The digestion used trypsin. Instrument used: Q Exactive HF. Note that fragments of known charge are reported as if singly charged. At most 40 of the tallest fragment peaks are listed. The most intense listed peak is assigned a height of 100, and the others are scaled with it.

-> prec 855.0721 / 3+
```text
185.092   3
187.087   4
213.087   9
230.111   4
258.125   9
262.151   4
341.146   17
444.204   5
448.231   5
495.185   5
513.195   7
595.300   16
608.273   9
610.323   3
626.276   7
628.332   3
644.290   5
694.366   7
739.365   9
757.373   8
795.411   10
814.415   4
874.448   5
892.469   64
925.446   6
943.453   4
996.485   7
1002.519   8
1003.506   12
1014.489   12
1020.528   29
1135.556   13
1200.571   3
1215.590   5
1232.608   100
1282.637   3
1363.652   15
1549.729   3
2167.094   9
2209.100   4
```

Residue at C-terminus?
R, arginine.

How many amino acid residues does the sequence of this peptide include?
Residue count: 22.

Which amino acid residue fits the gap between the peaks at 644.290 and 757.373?
The difference is 113.083, which corresponds to leucine or isoleucine (L/I), residue mass 113.084.

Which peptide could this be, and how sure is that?
#1 EAGGDTLLWAWMPDQPTVFWSR 99%

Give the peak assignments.
185.092 = int(PD-CO), 213.087 = int(PD), 230.111 = a_3+, 258.125 = int(WA), 262.151 = y_2+, 341.146 = int(PDQ), 444.204 = int(WAW), 448.231 = y_3+, 513.195 = b_6-H2O+, 595.300 = y_4+, 626.276 = b_7-H2O+, 644.290 = b_7+, 694.366 = y_5+, 739.365 = b_8-H2O+, 757.373 = b_8+, 795.411 = y_6+, 892.469 = y_7+, 925.446 = b_9-H2O+, 943.453 = b_9+, 996.485 = b_10-H2O+, 1002.519 = y_8-H2O+, 1003.506 = y_8-NH3+, 1014.489 = b_10+, 1020.528 = y_8+, 1135.556 = y_9+, 1200.571 = b_11+, 1215.590 = y_10-NH3+, 1232.608 = y_10+, 1363.652 = y_11+, 1549.729 = y_12+

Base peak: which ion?
mz=1232.608; ion=y_10+; description=the last 10 residues (PDQPTVFWSR), charge 1+